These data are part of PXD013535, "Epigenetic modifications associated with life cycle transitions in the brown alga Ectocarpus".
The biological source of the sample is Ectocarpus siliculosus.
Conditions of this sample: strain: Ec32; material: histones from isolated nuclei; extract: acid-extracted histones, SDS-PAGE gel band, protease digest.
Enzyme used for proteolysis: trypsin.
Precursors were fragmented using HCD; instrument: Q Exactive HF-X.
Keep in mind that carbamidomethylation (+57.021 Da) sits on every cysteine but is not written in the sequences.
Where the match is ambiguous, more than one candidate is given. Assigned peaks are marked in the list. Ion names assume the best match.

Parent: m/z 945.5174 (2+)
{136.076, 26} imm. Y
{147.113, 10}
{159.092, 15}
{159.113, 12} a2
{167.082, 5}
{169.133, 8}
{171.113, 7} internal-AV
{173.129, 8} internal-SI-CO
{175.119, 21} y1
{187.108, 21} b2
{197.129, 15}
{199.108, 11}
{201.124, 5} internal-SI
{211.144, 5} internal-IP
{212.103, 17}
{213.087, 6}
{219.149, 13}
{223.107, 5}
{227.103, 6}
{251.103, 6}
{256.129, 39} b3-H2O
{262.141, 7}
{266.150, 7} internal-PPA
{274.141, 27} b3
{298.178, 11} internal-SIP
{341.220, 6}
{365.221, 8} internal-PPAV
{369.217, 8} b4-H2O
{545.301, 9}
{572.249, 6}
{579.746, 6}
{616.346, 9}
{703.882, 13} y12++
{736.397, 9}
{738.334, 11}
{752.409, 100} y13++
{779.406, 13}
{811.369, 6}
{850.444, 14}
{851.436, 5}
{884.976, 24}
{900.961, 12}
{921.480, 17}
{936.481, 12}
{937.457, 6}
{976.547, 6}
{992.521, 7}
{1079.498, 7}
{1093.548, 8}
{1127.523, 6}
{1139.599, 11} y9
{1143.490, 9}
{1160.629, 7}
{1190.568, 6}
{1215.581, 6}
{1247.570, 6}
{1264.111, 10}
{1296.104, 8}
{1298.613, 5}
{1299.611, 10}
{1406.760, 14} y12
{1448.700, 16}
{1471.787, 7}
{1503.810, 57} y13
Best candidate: SVSIPPAVYYAHLVAFR
Reliability: strong, 90%
Elemental formula: C91H136N22O22
Theoretical neutral mass: 1889.0200 Da
Matched intensity: 49%
Bond coverage: 6 of 16
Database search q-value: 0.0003
From protein: Argonaute 1 (AGO1, D7FQK3)
Organism: Ectocarpus siliculosus
Precursor neutral mass: 1889.020 Da
Likely co-fragmented peptide: VFPNMDVM[Oxidation]RPADPEETAAAYAAALDR (3+), giving y5 545.301, y6 616.346, y7 779.406, y8 850.444, y9 921.480, y10 992.521, y14 1448.700